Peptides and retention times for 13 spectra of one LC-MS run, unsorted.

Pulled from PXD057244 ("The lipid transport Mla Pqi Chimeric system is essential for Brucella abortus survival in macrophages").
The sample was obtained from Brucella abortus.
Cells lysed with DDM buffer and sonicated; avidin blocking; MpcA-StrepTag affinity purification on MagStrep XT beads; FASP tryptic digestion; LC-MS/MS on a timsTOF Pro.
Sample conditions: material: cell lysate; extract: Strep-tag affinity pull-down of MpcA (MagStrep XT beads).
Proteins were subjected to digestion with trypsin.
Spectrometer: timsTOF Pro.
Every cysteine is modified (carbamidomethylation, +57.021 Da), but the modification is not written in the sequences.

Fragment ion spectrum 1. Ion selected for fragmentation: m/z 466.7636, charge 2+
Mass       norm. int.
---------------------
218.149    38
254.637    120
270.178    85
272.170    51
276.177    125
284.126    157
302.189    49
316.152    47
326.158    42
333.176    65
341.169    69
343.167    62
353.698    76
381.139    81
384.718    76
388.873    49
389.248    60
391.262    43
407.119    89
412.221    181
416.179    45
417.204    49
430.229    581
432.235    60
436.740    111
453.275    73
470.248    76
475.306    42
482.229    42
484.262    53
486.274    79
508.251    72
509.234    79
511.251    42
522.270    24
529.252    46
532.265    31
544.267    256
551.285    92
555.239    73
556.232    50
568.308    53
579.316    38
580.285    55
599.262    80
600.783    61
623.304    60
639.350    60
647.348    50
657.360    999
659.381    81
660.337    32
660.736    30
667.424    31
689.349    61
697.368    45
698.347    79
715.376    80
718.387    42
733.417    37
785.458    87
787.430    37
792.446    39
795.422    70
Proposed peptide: FKLNPDAK [high]
Matched peaks: 218.149: y2; 333.176: y3; 430.229: y4; 544.267: y5; 657.360: y6; 785.458: y7; 389.248: b3; 715.376: b6; 316.152: y3-17; 412.221: y4-18; 639.350: y6-18; 384.718: y7-17^2; 486.274: b4-17; 697.368: b6-18; 698.347: b6-17; 284.126: int. PDA
Elution time: 16.7 minutes

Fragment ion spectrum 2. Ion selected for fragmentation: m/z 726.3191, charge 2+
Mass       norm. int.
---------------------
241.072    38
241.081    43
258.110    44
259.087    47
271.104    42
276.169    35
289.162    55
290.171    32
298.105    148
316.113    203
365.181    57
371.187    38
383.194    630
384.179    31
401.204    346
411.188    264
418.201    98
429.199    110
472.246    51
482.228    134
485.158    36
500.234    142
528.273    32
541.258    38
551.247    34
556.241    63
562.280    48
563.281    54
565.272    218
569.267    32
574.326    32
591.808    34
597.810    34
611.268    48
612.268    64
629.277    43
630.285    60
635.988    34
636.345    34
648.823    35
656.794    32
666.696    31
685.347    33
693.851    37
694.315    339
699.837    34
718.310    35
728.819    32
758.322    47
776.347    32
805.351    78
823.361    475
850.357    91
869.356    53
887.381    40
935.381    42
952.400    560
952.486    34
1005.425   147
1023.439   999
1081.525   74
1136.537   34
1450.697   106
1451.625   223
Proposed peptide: EEGIAEEEFENR [high]
Matched peaks: 289.162: y2; 418.201: y3; 565.272: y4; 694.315: y5; 823.361: y6; 952.400: y7; 1023.439: y8; 316.113: b3; 429.199: b4; 500.234: b5; 629.277: b6; 758.322: b7; 805.351: y6-18; 935.381: y7-17; 1005.425: y8-18; 241.081: b2-18; 298.105: b3-18; 411.188: b4-18; 482.228: b5-18; 611.268: b6-18; 869.356: b8-18; 401.204: a4; 1451.625: precursor
Elution time: 24.8 minutes

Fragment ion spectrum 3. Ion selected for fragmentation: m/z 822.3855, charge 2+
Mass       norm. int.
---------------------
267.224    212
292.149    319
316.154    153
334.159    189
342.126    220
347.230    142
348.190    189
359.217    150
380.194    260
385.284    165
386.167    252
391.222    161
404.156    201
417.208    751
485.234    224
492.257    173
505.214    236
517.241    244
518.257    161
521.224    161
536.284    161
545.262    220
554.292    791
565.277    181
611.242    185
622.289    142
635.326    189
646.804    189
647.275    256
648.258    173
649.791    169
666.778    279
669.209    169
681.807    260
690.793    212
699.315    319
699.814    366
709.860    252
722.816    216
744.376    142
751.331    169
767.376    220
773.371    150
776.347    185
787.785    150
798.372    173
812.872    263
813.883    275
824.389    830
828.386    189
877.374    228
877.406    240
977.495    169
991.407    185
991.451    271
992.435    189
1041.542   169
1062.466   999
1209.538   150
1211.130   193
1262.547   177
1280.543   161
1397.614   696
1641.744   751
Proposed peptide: FVTSFANTEEEVDR [high]
Matched peaks: 518.257: y4; 776.347: y6; 877.406: y7; 991.451: y8; 1062.466: y9; 1209.538: y10; 1397.614: y12; 699.315: y12^2; 348.190: b3; 767.376: b7; 690.793: y12-17^2; 417.208: b4-18; 635.326: b6-18; 813.883: precursor-17^2; 699.814: y12^2 M+1
Elution time: 31.5 minutes

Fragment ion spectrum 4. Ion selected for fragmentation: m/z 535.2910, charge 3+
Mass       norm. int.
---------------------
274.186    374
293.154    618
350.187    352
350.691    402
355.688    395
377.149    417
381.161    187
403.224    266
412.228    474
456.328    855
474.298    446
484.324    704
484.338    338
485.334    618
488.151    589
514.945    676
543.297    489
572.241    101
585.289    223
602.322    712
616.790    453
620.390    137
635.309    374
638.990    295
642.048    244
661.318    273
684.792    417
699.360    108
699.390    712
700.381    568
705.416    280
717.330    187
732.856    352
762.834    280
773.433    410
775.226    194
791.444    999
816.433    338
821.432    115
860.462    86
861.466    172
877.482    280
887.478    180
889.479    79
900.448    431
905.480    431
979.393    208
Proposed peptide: RIITYGSNPQAEVR [high]
Matched peaks: 274.186: y2; 403.224: y3; 602.322: y5; 699.390: y6; 350.187: y6^2; 900.448: y8; 484.324: b4; 791.444: b7; 905.480: b8; 585.289: y5-17; 293.154: y5-17^2; 773.433: b7-18; 887.478: b8-18; 456.328: a4; 877.482: a8
Elution time: 20.5 minutes

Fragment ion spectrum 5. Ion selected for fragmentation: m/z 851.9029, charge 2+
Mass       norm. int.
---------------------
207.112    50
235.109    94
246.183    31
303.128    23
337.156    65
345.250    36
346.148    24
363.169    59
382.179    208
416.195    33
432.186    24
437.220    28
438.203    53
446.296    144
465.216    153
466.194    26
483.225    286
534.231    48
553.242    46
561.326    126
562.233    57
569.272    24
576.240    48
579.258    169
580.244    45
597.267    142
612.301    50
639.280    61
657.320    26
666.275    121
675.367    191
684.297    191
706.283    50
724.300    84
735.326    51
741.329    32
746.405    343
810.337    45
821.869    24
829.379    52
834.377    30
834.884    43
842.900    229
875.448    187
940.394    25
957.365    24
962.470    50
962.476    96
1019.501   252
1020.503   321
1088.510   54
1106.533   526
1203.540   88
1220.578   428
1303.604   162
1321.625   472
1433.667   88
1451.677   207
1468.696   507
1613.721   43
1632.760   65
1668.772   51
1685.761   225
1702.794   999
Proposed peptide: AYFTNSGSEANDTVVK [high]
Matched peaks: 246.183: y2; 345.250: y3; 446.296: y4; 561.326: y5; 675.367: y6; 746.405: y7; 875.448: y8; 962.476: y9; 1019.501: y10; 1106.533: y11; 1220.578: y12; 1321.625: y13; 1468.696: y14; 235.109: b2; 382.179: b3; 483.225: b4; 597.267: b5; 684.297: b6; 1203.540: y12-17; 1303.604: y13-18; 1451.677: y14-17; 465.216: b4-18; 579.258: b5-18; 580.244: b5-17; 724.300: b7-17; 810.337: b8-18; 207.112: a2; 569.272: a5; 842.900: precursor-18^2; 1702.794: precursor; 303.128: int. TNS; 363.169: int. FTN; 1020.503: y10 M+1
Elution time: 24.0 minutes

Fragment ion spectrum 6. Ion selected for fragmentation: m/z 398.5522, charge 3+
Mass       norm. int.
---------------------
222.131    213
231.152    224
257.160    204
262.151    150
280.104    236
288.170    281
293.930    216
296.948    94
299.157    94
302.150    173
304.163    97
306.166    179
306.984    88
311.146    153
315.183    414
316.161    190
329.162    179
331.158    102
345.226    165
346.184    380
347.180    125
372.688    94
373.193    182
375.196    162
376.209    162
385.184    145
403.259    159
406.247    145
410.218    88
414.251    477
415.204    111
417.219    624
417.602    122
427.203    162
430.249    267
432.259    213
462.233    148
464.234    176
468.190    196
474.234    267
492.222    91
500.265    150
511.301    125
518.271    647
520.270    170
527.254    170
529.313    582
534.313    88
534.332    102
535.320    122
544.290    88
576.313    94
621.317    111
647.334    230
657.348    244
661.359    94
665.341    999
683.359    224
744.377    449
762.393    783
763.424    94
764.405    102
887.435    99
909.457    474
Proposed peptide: VGKFPFTANGR [high]
Matched peaks: 346.184: y3; 417.219: y4; 518.271: y5; 665.341: y6; 762.393: y7; 909.457: y8; 432.259: b4; 529.313: b5; 329.162: y3-17; 500.265: y5-18; 647.334: y6-18; 744.377: y7-18; 372.688: y7-18^2; 414.251: b4-18; 511.301: b5-18
Elution time: 25.3 minutes

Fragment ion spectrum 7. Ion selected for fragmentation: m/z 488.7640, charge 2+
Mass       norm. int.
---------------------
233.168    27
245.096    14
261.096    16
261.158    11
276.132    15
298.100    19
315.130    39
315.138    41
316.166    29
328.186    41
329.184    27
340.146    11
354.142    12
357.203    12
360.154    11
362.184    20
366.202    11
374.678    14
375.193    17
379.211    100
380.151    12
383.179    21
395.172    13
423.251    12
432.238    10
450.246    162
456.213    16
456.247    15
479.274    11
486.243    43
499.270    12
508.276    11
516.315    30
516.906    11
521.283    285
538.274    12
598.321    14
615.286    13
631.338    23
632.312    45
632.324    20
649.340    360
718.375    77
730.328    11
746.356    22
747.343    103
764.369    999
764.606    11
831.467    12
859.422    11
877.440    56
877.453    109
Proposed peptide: VLDQAAGFR [high]
Matched peaks: 379.211: y3; 450.246: y4; 521.283: y5; 649.340: y6; 764.369: y7; 877.453: y8; 328.186: b3; 456.247: b4; 598.321: b6; 362.184: y3-17; 432.238: y4-18; 632.312: y6-17; 746.356: y7-18; 747.343: y7-17; 276.132: int. AGF; 315.130: int. DQA
Elution time: 21.8 minutes

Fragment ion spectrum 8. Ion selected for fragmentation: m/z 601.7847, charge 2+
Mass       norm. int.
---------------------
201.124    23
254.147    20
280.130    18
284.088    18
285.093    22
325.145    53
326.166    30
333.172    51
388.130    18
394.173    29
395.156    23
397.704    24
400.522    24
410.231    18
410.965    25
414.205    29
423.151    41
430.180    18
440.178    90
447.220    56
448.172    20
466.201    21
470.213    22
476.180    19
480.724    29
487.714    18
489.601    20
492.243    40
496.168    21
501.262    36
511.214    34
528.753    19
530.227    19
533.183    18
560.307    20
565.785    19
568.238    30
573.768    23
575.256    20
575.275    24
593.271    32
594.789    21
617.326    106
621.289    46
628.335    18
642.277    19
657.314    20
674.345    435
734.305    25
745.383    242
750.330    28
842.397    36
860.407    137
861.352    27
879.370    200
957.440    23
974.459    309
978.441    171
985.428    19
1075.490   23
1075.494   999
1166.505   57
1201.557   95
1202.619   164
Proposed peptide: EVNDAGGINGEK [high]
Matched peaks: 333.172: y3; 447.220: y4; 560.307: y5; 617.326: y6; 674.345: y7; 745.383: y8; 860.407: y9; 974.459: y10; 657.314: y7-17; 842.397: y9-18; 957.440: y10-17; 528.753: y11-17^2; 325.145: b3-18; 440.178: b4-18; 511.214: b5-18; 568.238: b6-18; 201.124: a2; 593.271: precursor-17^2
Likely co-fragmented peptide: GAPVEEETSER (2+, m/z 602.28): 492.243: y4; 750.330: y6; 879.370: y7; 978.441: y8; 1075.490: y9
Elution time: 11.4 minutes

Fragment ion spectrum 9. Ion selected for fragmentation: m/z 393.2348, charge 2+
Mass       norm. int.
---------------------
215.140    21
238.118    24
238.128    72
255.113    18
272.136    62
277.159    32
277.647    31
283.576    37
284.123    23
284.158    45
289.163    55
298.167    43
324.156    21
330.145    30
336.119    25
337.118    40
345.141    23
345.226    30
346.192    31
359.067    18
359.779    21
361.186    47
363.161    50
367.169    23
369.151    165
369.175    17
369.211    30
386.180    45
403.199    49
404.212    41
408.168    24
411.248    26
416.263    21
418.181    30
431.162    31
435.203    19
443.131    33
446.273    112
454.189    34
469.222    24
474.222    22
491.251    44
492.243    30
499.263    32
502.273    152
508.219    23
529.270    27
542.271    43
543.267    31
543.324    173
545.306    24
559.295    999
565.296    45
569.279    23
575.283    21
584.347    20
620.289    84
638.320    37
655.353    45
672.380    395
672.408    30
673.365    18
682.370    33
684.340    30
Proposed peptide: LLGVNNR [high]
Matched peaks: 289.163: y2; 502.273: y4; 559.295: y5; 672.380: y6; 272.136: y2-17; 386.180: y3-17; 542.271: y5-17; 655.353: y6-17
Elution time: 18.1 minutes

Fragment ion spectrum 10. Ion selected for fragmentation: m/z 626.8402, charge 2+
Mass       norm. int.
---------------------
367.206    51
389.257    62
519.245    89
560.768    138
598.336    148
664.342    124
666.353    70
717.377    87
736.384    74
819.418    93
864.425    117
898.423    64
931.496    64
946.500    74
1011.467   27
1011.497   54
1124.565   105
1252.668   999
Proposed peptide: KLFEAGADVFR [high]
Matched peaks: 664.342: y6; 864.425: y8; 1011.497: y9; 1124.565: y10; 389.257: b3; 931.496: b9; 717.377: y7-18; 1252.668: precursor
Elution time: 32.8 minutes

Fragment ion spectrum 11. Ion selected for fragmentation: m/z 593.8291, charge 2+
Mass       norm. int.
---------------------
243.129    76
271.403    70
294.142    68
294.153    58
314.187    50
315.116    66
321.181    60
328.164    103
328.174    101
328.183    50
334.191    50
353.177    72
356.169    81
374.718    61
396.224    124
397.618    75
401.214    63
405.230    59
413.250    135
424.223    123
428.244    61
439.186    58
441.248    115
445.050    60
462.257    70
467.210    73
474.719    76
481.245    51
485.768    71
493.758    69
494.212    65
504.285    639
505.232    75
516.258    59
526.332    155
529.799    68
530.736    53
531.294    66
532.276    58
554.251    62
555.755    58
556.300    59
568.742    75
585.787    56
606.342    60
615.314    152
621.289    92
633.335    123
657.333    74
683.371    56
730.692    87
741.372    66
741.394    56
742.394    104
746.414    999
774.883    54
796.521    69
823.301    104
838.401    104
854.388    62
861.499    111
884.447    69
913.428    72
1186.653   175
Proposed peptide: AGAQLLEPIM[+15.9949]K [high]
Matched peaks: 294.153: y2; 504.285: y4; 633.335: y5; 746.414: y6; 529.799: y9^2; 328.164: b4; 441.248: b5; 683.371: b7; 615.314: y5-18; 485.768: y8-17^2; 424.223: b5-17; 413.250: a5; 1186.653: precursor
Elution time: 36.4 minutes

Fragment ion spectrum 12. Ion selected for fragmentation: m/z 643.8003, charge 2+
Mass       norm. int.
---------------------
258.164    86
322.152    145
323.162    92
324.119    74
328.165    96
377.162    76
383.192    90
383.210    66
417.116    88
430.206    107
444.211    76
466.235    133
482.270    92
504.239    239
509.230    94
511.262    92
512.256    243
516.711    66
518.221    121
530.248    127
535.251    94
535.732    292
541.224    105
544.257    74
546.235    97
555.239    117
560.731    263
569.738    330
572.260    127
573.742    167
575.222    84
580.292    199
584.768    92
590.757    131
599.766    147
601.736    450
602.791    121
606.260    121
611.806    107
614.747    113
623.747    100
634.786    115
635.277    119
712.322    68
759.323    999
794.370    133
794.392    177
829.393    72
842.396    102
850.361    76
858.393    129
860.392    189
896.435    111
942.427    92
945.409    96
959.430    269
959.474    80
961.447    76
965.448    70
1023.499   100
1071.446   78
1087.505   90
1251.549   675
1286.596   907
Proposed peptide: AQQTVDNAHM[+15.9949]R [high]
Matched peaks: 322.152: y2; 530.248: y4; 759.323: y6; 858.393: y7; 959.430: y8; 1087.505: y9; 544.257: y9^2; 328.165: b3; 965.448: b9; 794.392: y7-64; 942.427: y8-17; 1023.499: y9-64; 512.256: y9-64^2; 535.251: y9-18^2; 535.732: y9-17^2; 599.766: y10-17^2; 611.806: precursor-64^2; 634.786: precursor-18^2; 635.277: precursor-17^2; 1286.596: precursor; 444.211: int. QTVD
Elution time: 8.6 minutes

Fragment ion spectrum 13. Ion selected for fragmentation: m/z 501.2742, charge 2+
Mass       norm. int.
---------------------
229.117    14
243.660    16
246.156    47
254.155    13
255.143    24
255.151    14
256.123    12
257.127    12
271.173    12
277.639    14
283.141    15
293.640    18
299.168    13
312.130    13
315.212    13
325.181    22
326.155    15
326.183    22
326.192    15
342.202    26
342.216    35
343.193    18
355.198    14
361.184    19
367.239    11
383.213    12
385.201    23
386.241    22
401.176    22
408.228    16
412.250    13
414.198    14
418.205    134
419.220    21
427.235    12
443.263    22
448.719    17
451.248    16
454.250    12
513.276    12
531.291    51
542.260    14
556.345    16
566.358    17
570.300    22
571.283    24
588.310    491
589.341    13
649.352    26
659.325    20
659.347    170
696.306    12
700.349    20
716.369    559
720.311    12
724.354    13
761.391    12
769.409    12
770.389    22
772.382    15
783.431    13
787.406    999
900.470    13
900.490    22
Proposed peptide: TLAGAGIGDAR [high]
Matched peaks: 246.156: y2; 361.184: y3; 418.205: y4; 531.291: y5; 588.310: y6; 659.347: y7; 716.369: y8; 787.406: y9; 900.490: y10; 401.176: y4-17; 513.276: y5-18; 570.300: y6-18; 571.283: y6-17; 385.201: y9-18^2
Elution time: 18.6 minutes